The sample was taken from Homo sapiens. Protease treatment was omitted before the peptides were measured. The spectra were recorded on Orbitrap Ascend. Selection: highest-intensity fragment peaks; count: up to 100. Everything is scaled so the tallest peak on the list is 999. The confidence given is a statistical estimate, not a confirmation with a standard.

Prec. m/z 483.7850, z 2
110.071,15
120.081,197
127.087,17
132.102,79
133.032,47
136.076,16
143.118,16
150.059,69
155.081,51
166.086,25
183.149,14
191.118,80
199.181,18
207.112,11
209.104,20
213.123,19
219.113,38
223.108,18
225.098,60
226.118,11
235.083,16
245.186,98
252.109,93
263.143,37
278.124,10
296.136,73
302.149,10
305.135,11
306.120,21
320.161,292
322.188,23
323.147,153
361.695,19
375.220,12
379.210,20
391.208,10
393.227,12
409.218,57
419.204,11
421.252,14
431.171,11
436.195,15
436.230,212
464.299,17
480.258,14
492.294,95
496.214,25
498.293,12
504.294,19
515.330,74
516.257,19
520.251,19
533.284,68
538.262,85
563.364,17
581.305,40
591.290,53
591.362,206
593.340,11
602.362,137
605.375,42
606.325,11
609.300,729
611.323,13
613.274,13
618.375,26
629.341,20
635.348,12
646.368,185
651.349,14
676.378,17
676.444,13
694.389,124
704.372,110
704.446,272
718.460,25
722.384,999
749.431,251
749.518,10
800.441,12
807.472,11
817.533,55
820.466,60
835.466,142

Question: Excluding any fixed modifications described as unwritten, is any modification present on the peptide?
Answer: No, none.

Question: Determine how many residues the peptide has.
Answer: Peptide length = 9 residues.

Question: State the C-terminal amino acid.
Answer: Leucine or isoleucine, L/I.

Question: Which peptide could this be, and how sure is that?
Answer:
1. SHAIEALIL [confident]

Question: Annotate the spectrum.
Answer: [(110.07, "imm. H"), (132.10, "y1"), (209.10, "HA internal"), (225.10, "b2"), (245.19, "y2"), (278.12, "b3-18"), (296.14, "b3"), (322.19, "HAI internal"), (361.70, "b7(2+)"), (391.21, "b4-18"), (409.22, "b4"), (520.25, "b5-18"), (538.26, "b5"), (581.31, "a6"), (591.29, "b6-18"), (609.30, "b6"), (694.39, "a7"), (704.37, "b7-18"), (722.38, "b7"), (807.47, "a8"), (835.47, "b8")]

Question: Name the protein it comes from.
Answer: Integrator complex subunit 7 (INTS7, Q9NVH2), residues 714 to 722.

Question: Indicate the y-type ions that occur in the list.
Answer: y1 and y2.

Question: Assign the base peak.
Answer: m/z 722.384 = b7; the first 7 residues (SHAIEAL), charge 1+.